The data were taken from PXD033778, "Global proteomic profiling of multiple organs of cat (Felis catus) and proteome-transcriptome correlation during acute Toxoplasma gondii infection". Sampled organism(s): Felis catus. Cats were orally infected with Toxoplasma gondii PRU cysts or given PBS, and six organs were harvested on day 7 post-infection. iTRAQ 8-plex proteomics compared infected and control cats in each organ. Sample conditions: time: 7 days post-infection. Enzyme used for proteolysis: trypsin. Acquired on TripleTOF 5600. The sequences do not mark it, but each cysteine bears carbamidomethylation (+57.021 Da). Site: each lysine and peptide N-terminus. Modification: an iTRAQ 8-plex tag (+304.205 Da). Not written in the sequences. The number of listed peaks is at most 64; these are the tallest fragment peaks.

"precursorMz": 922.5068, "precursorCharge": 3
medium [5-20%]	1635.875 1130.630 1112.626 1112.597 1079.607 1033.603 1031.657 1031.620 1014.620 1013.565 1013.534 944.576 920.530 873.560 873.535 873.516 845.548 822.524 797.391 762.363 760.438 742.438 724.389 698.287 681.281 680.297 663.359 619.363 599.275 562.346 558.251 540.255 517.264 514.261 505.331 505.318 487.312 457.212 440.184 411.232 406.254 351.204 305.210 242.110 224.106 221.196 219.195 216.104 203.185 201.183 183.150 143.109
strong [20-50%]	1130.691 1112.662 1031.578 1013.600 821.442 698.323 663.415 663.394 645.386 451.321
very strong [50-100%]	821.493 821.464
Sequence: TVGTPIASVPGSTNTGTVPGSEK
Match probability: 0.99
Not ruled out: n/a
Modified residues: only the fixed ones; Chemical formula: C105[13C]14H201N31[15N]2O41; Mass error: -3.0 ppm; Matched intensity: 46%; Protein match: 26S proteasome non-ATPase regulatory subunit 1 (PSMD1, A0ABI7YI52); Neutral mass: 2764.499 Da; Order not shown by the fragments: P10-T17, P19-E22
Fragment ions:
m/z 305.210: tag ion
m/z 406.254: b1
m/z 411.232: y5^2
m/z 451.321: y1
m/z 487.312: b2-18
m/z 505.331: b2
m/z 558.251: internal PGSTNT
m/z 562.346: b3
m/z 645.386: b4-18
m/z 663.394: b4
m/z 742.438: b5-18
m/z 760.438: b5
m/z 821.464: y5
m/z 873.535: b6
m/z 920.530: y6
m/z 944.576: b7
m/z 1013.600: b8-18
m/z 1031.620: b8
m/z 1112.662: b9-18
m/z 1130.691: b9
m/z 1635.875: y14